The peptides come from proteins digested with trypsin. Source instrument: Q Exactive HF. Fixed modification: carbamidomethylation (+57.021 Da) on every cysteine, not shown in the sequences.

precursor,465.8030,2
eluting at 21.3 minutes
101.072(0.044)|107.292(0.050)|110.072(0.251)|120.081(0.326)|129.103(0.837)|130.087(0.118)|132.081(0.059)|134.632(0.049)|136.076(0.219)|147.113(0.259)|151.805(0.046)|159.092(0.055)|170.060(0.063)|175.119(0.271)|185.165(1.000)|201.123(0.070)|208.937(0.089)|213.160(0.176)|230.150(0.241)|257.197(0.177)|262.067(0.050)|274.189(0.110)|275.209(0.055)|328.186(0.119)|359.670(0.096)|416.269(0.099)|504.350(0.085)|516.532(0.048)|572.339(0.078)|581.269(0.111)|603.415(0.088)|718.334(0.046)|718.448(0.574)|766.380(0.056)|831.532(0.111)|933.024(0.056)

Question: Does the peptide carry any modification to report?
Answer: No reportable modification.

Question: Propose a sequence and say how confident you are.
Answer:
* VLDVTKKK [almost certain]

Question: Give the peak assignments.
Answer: 129.103 y1-H2O+, 130.087 y1-NH3+, 147.113 y1+, 185.165 a2+, 201.123 int(VT), 213.160 b2+, 230.150 int(TK), 257.197 y2-H2O+, 275.209 y2+, 328.186 b3+, 416.269 y7++, 504.350 y4+, 603.415 y5+, 718.448 y6+, 831.532 y7+

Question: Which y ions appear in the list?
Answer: y1, y2, y4, y5, y6 and y7.

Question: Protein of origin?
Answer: Dehydrogenase/reductase SDR family member 6 (BDH2, Q9BUT1), residues 56 to 63.

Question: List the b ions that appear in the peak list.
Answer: b2 and b3.

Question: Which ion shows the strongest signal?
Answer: The ion observed at m/z 185.165 is a2+. It represents the first 2 residues (VL), charge 1+, minus CO.